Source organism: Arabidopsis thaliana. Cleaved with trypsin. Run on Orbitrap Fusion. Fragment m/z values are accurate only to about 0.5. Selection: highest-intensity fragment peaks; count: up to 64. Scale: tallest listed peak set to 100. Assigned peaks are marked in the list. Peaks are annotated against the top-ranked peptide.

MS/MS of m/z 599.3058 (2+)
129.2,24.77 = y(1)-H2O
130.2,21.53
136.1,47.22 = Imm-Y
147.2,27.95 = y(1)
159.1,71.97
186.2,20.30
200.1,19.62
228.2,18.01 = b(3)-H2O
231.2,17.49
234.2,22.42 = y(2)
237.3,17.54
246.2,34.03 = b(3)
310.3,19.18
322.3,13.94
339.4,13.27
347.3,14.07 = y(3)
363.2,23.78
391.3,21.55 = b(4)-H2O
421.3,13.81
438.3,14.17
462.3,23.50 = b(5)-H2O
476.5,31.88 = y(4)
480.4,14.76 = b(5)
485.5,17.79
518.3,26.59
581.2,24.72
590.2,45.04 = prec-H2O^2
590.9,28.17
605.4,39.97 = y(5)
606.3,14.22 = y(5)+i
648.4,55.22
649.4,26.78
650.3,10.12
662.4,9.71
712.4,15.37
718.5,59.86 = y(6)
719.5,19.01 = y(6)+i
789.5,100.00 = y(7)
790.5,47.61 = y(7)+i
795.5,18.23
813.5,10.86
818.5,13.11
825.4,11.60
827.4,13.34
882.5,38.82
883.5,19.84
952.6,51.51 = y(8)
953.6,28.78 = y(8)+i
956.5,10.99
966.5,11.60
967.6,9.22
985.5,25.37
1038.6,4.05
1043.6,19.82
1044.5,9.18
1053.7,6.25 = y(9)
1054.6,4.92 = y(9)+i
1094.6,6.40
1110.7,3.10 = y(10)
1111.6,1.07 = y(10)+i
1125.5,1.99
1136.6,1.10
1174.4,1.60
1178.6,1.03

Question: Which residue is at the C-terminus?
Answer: The residue is lysine (K).

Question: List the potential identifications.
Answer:
1. SGTYAIEELSK [high, 99%]